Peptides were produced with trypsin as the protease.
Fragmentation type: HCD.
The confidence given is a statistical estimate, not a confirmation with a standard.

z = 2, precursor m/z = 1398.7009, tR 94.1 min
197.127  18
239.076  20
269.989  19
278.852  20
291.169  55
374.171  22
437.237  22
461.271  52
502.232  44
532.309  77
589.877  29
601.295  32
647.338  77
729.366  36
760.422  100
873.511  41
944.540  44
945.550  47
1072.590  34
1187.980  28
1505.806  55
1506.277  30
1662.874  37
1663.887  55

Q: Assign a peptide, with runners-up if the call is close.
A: VPEFQQQNYTENFVQAILDAGLGSK
Certainty: near certain, 99%

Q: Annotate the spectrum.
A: b2 = 197.127 | y3 = 291.169 | internal-PEF = 374.171 | y5 = 461.271 | internal-PEFQ = 502.232 | y6 = 532.309 | b5 = 601.295 | y7 = 647.338 | b6 = 729.366 | y8 = 760.422 | y9 = 873.511 | y10 = 944.540 | y10 M+1 = 945.550 | y11 = 1072.590 | y16 = 1662.874 | y16 M+1 = 1663.887

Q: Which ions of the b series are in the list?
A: b2, b5 and b6.

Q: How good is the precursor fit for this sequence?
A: Error in ppm: +3.8 (calculated m/z 1398.6956).